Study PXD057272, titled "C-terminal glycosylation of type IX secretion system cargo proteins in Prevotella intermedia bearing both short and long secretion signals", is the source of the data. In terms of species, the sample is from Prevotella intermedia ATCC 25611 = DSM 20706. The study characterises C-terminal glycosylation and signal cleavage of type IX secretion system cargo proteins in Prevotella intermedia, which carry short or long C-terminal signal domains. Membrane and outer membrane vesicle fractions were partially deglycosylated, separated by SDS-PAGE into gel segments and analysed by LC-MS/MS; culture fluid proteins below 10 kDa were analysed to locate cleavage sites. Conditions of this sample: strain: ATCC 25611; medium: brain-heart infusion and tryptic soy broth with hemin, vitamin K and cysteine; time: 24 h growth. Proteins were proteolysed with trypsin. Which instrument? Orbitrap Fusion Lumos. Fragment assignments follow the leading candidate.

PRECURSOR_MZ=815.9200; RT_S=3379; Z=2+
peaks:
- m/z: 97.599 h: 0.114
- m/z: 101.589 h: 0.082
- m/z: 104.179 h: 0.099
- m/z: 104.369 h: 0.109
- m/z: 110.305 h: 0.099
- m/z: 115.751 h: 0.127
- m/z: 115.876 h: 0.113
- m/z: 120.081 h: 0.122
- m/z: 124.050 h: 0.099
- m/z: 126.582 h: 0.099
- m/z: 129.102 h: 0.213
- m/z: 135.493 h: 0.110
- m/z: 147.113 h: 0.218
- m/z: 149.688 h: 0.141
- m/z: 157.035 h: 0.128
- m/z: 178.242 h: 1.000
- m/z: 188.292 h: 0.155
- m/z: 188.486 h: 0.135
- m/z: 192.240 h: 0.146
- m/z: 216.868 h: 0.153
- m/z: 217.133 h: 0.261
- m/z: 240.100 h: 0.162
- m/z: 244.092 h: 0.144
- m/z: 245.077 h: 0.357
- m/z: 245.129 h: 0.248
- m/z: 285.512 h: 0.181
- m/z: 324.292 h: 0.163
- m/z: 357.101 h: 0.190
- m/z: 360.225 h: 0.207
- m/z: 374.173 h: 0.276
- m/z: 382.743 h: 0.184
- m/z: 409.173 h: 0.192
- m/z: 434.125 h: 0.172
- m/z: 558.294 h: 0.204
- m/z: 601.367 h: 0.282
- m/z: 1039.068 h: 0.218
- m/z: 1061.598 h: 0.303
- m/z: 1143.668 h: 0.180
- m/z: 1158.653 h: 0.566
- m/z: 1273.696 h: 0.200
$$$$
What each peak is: 120.08 [Imm-F]; 129.10 [y1-18]; 147.11 [y1]; 245.08 [b2]; 360.23 [y3]; 374.17 [int PFE]; 558.29 [int PFEAI]; 601.37 [y5]; 1061.60 [y9]; 1158.65 [y10]; 1273.70 [y11]
Best match: EDIDPFEAIIQNVK, 99%
Mods: none
Elemental formula: C73H115N17O25
Theoretical neutral mass: 1629.8250 Da
Mass error: +0.3 ppm
Explained intensity: 36%
Cleavages seen: 7 of 13
Order not fixed by the main ion series: E1-D2, F6-I9, I10-Q11, N12-V13